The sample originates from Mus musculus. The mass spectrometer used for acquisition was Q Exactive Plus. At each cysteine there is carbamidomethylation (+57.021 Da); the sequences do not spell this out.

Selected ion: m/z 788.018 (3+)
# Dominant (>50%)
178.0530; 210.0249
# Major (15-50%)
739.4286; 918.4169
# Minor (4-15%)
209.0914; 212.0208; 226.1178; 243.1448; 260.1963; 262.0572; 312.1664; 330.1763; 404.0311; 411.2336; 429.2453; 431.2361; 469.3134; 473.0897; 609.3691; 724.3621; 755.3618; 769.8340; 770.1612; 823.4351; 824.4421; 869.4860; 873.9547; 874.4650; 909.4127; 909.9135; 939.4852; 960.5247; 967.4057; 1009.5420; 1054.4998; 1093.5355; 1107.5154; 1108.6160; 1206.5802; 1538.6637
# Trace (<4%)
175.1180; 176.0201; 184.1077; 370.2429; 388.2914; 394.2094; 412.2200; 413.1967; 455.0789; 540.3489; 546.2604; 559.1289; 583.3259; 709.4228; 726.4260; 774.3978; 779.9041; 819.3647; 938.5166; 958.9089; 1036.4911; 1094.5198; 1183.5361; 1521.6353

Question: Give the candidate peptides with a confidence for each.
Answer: NKSVPTVDS(ph)GNEDDDSSFKIK
Posterior probability: 0.95

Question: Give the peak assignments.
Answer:
mz,ion
226.1178,b2-NH3
243.1448,b2
260.1963,y2
312.1664,b3-H2O
330.1763,b3
388.2914,y3
411.2336,b4-H2O
412.2200,b4-NH3
413.1967,internal PTVD
429.2453,b4
709.4228,y6
726.4260,b7
755.3618,precursor-H3PO4^3
819.3647,y15-H3PO4^2
823.4351,b8-H2O
824.4421,y7
918.4169,y17-H3PO4^2
939.4852,y8
958.9089,y17-NH3^2
967.4057,y17^2
1036.4911,y9-H2O
1054.4998,y9
1183.5361,y10
1538.6637,y14-H3PO4

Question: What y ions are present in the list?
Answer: y2, y3, y6, y7, y8, y9, y10 and y17.

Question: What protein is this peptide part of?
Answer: Eukaryotic translation initiation factor 5B (Eif5b, Q05D44), residues 207 to 227.

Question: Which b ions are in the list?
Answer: b2, b3, b4 and b7.